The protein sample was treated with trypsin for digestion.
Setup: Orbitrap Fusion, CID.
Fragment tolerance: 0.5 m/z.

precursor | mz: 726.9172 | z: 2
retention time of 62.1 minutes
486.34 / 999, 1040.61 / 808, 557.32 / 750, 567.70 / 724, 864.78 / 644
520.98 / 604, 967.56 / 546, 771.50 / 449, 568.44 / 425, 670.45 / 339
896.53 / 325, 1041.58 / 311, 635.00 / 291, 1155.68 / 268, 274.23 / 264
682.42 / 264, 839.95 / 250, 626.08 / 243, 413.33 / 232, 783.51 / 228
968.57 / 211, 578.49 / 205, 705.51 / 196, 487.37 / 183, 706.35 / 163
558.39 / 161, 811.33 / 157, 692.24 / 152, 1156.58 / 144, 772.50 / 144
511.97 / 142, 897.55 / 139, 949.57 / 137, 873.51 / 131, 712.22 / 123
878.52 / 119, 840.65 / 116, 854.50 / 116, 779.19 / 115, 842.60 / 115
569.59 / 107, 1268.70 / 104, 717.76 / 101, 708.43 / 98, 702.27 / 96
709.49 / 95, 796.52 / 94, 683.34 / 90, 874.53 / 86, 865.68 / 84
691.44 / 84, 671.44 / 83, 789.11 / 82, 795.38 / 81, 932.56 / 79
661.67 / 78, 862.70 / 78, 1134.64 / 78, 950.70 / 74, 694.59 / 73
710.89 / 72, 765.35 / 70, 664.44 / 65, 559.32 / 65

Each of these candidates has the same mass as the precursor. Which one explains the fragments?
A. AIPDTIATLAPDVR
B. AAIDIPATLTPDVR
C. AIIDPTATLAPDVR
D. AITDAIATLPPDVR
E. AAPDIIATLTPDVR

C = AIIDPTATLAPDVR. Matched ions (b and y): 13 for A, 4 for B, 18 for C, 6 for D and 4 for E.

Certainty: near certain, 99%
Interpreted peaks: 274.23 (y2), 413.33 (b4), 486.34 (y4), 487.37 (y4 13C), 520.98 (y10 2+), 557.32 (y5), 558.39 (y5 13C), 578.49 (y11 2+), 635.00 (y12 2+), 664.44 (b7-H2O), 670.45 (y6), 671.44 (y6 13C), 682.42 (b7), 683.34 (b7 13C), 691.44 (y13 2+), 765.35 (b8-H2O), 771.50 (y7), 772.50 (y7 13C), 783.51 (b8), 842.60 (y8), 878.52 (b9-H2O), 896.53 (b9), 897.55 (b9 13C), 949.57 (b10-H2O), 950.70 (b10-H2O 13C), 967.56 (b10), 968.57 (b10 13C), 1040.61 (y10), 1041.58 (y10 13C), 1155.68 (y11), 1156.58 (y11 13C), 1268.70 (y12)